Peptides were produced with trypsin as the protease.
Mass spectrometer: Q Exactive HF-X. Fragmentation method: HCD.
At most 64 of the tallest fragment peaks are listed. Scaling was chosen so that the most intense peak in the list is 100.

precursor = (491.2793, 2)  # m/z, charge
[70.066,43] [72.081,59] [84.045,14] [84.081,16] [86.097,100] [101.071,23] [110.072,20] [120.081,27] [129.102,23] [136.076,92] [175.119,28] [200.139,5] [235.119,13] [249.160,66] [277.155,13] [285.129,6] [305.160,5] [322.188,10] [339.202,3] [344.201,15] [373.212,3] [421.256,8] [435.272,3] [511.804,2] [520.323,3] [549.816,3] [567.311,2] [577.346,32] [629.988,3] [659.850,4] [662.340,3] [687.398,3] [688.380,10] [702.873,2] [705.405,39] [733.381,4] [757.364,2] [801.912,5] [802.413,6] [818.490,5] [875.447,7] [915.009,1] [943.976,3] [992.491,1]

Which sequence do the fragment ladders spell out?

The precursor's neutral mass is 980.544 Da, given m/z 491.2793 and charge 2+.

y-ion ladder, read starting at the C-terminus, from H2O plus a proton (19.018):
y1 175.119: +156.101 = R
y2 322.188: +147.069 = F
y3 421.256: +99.068 = V
y4 520.323: +99.067 = V
y5 577.346: +57.023 = G
y6 705.405: +128.059 = Q
y7 818.490: +113.085 = L/I
MH+ - last y ion: 163.06 = Y

YLQGVVFR matches; calculated mass 980.544 Da. The masses do not tell L from I, so that choice is not read from the ladders.

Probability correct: 99%
Fragment assignments: imm. L/I at 86.097 | imm. Y at 136.076 | a2 at 249.160 | imm. V at 72.081 | y6 at 705.405 | y5 at 577.346 | y1 at 175.119 | imm. F at 120.081 | imm. Q at 101.071 | imm. Q-17 at 84.045 | b2 at 277.155 | y2 at 322.188 | y6-17 at 688.380 | y3 at 421.256 | y7 at 818.490 | y2-17 at 305.160 | y4 at 520.323